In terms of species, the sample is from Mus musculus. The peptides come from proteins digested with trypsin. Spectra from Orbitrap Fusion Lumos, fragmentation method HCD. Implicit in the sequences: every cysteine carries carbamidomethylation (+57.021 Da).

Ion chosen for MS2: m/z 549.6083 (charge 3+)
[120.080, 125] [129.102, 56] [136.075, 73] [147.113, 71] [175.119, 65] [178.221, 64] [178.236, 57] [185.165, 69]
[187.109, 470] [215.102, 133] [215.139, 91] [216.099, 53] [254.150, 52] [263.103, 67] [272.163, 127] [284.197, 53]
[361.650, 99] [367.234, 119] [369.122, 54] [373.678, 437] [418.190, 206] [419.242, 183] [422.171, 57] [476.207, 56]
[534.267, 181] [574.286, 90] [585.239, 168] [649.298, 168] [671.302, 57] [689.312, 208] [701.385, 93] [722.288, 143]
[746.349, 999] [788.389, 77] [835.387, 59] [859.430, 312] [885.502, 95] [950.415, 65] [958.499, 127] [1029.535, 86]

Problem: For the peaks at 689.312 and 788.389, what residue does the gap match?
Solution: A difference of 99.077 is observed; it matches valine (V), residue mass 99.068.

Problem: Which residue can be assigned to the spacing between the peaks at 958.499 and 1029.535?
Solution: Gap 71.036: alanine (A), residue mass 71.037.

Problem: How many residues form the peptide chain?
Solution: Its length is 15 residues.

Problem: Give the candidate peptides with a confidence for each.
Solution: DVSTSQAVLPDDFPR (almost certain, 99%)

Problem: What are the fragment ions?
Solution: 120.080 -> imm F; 175.119 -> y_1; 187.109 -> a_2; 215.102 -> b_2; 216.099 -> internal SQ; 263.103 -> internal DF; 284.197 -> internal AVL; 373.678 -> y_6++; 419.242 -> y_3; 534.267 -> y_4; 649.298 -> y_5; 671.302 -> b_7-H2O; 689.312 -> b_7; 746.349 -> y_6; 788.389 -> b_8; 859.430 -> y_7; 958.499 -> y_8; 1029.535 -> y_9

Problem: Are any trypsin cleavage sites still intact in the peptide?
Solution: None.